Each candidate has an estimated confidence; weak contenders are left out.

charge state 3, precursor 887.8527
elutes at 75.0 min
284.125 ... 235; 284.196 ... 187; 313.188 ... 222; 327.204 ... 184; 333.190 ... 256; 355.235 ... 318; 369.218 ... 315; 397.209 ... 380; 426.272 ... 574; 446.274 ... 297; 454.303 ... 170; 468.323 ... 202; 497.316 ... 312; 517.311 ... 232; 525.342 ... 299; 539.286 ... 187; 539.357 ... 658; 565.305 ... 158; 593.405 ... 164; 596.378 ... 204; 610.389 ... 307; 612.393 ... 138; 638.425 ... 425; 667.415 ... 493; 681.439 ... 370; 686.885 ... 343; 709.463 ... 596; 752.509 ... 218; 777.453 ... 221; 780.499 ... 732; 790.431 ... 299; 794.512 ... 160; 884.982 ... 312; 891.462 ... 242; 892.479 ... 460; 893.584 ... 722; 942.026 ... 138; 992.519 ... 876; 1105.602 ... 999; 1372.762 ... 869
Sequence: IAVALAVAAIPEGLPAVITTC(cam)LALGTR
Certainty: near certain, 99%
Chemical formula: C120H209N31O34S; Theoretical neutral mass: 2660.5299 Da; Precursor error: +2.4 ppm; Intensity explained: 67%; Cleavages seen: 16 of 26; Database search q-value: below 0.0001; Measured neutral mass: 2660.536 Da; Order taken from the database: I1-V3, P11-L14, P15-V17, C21-L22, G25-R27
Explained peaks:
- internal-PEG, 284.125
- b3, 284.196
- internal-AVAA, 313.188
- y3, 333.190
- b4, 355.235
- internal-IPEG, 397.209
- y4, 446.274
- b5, 468.323
- y5, 517.311
- b6, 539.357
- y6-18, 612.393
- b7, 638.425
- y13^2+, 686.885
- b8, 709.463
- a9, 752.509
- b9, 780.499
- y7, 790.431
- y17^2+, 884.982
- y8, 891.462
- b10, 893.584
- y9, 992.519
- y10, 1105.602
- y13, 1372.762

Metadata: Sampled organism(s): Homo sapiens. Sample details: strain: FreeStyle 293-F; material: cells; treatment: vehicle (DMSO); time: 10 min. The digesting enzyme was trypsin.